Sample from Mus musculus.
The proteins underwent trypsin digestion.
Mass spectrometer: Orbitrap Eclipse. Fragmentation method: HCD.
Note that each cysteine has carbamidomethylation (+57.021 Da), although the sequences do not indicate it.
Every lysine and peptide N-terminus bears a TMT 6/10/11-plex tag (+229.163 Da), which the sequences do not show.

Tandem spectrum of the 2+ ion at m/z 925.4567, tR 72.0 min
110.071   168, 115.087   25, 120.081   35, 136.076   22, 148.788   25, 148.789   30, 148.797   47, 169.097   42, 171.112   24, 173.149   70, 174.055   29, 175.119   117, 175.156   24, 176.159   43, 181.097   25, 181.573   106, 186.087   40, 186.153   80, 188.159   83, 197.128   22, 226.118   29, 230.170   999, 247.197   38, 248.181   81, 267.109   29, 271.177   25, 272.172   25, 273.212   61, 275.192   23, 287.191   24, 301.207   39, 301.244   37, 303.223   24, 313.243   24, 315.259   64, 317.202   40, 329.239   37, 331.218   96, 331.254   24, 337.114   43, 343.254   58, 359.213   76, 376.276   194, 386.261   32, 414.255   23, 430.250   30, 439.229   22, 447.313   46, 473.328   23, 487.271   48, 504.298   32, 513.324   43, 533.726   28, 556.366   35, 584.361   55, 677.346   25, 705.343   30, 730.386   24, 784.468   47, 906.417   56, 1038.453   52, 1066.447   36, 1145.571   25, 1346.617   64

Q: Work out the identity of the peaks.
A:
y1: 175.119
tag ion: 230.170
y2-NH3: 271.177
a1: 331.218
b1: 359.213
b2: 487.271
a3: 677.346
b3: 705.343
y7: 784.468
b5: 906.417
a6: 1038.453
b6: 1066.447
y10: 1145.571
y11-NH3: 1346.617

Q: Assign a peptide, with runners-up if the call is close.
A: EQW[Dioxidation]SNCPTIGQIR, probability 90%

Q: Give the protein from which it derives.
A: Cathepsin B (Ctsb, P10605), residues 88 to 100.

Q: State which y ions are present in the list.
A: y1, y7 and y10.

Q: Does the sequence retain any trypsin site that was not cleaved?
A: It has none.

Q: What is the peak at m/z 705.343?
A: At m/z 705.343: b3, corresponding to the first 3 residues (EQW), charge 1+.